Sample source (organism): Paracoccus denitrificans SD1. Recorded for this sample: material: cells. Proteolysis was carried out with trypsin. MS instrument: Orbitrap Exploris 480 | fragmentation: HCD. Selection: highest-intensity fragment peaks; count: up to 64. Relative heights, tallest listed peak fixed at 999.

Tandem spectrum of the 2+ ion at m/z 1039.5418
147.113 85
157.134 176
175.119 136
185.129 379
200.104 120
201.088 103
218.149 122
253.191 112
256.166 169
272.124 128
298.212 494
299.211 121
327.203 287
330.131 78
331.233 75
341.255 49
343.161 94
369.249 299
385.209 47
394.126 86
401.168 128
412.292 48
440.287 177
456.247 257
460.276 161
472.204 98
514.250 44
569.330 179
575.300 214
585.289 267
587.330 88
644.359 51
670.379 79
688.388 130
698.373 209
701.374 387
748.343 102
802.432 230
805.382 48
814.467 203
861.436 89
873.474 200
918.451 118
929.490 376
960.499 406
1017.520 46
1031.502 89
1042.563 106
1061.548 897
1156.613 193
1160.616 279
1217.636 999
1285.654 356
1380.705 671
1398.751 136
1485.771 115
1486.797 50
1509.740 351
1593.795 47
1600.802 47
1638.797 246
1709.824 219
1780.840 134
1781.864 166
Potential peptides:
- ALIAAEEYGVTSANIDELAK: high, 90%
Mods: none; Elemental formula: C91H148N22O33; Monoisotopic mass: 2077.0579 Da; Backbone bonds with an ion: 18 of 19; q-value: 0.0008; Protein match: L-aspartate-binding protein / L-glutamate-binding protein / L-glutamine-binding protein / L-asparagine-binding protein (Pden_0793, A1B061); Neutral mass: 2077.069 Da; Peptide ends: one end was not made by the enzyme
Fragment ions:
147.113 85 y1
157.134 176 a2
175.119 136 n/a
185.129 379 b2
200.104 120 n/a
201.088 103 internal AE
218.149 122 y2
253.191 112 n/a
256.166 169 internal IAA
272.124 128 internal AAE
298.212 494 b3
299.211 121 n/a
327.203 287 n/a
330.131 78 internal AEE
331.233 75 y3
341.255 49 a4
343.161 94 internal NID
369.249 299 b4
385.209 47 internal IAAE
394.126 86 n/a
401.168 128 internal AAEE
412.292 48 a5
440.287 177 b5
456.247 257 n/a
460.276 161 y4
472.204 98 internal NIDE
514.250 44 n/a
569.330 179 b6
575.300 214 y5
585.289 267 n/a
587.330 88 n/a
644.359 51 n/a
670.379 79 y6-H2O
688.388 130 y6
698.373 209 b7
701.374 387 n/a
748.343 102 n/a
802.432 230 y7
805.382 48 n/a
814.467 203 n/a
861.436 89 b8
873.474 200 y8
918.451 118 b9
929.490 376 n/a
960.499 406 y9
1017.520 46 b10
1031.502 89 n/a
1042.563 106 n/a
1061.548 897 y10
1156.613 193 n/a
1160.616 279 y11
1217.636 999 y12
1285.654 356 n/a
1380.705 671 y13
1398.751 136 n/a
1485.771 115 b15-H2O
1486.797 50 n/a
1509.740 351 y14
1593.795 47 n/a
1600.802 47 n/a
1638.797 246 y15
1709.824 219 y16
1780.840 134 n/a
1781.864 166 n/a